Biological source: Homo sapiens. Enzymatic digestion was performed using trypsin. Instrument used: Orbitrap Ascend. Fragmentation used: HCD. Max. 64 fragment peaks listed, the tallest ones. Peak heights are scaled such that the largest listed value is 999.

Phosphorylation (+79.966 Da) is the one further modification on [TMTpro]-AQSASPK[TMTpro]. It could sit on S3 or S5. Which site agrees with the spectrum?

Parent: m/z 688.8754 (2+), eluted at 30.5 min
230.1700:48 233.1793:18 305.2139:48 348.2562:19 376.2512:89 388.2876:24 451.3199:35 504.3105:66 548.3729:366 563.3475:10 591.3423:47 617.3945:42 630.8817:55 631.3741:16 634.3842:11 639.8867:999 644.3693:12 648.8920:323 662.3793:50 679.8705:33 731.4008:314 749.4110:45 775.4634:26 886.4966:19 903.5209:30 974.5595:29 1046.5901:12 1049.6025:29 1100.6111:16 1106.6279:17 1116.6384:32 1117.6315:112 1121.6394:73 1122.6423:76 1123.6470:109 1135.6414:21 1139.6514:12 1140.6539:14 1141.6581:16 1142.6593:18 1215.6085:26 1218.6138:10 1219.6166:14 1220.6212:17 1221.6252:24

[TMTpro]-AQSAS[Phospho]PK[TMTpro], modified at S5. The signal assigned to b3 at 591.3423 and b4 at 662.3793 is compatible with S5 and not with S3.

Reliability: high, 99%
Peak identities: {"305.2139": "tag ion", "348.2562": "a1", "376.2512": "b1", "451.3199": "y1", "504.3105": "b2", "548.3729": "y2", "563.3475": "a3", "591.3423": "b3", "617.3945": "y3-H3PO4", "634.3842": "a4", "639.8867": "precursor-H3PO4 2+", "644.3693": "b4-H2O", "662.3793": "b4", "679.8705": "precursor-H2O 2+", "731.4008": "b5-H3PO4", "775.4634": "y5-H3PO4", "903.5209": "y6-H3PO4"}